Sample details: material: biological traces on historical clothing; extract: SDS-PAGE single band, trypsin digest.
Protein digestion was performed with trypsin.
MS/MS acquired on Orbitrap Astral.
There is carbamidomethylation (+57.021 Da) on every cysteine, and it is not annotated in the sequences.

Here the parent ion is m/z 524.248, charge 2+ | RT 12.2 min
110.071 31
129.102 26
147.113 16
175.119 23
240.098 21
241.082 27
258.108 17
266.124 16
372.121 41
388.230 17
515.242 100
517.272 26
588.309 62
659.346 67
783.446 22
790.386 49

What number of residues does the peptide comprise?
The peptide has 9 residues.

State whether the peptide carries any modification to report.
No reportable modification.

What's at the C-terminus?
Arginine (R).

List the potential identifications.
QEMAAENVR [very high]

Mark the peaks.
175.119 -> y(1), 240.098 -> b(2)-H2O, 241.082 -> b(2)-NH3, 258.108 -> b(2), 372.121 -> b(3)-NH3, 388.230 -> y(3), 515.242 -> p-H2O^2+, 517.272 -> y(4), 588.309 -> y(5), 659.346 -> y(6), 790.386 -> y(7)

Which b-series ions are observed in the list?
b2.

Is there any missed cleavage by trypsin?
Zero missed sites.

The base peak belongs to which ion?
Ion: p-H2O^2+. m/z: 515.242. Corresponds to the whole peptide after loss of water.

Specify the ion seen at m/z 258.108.
The ion b(2) accounts for m/z 258.108: the first 2 residues (QE), charge 1+.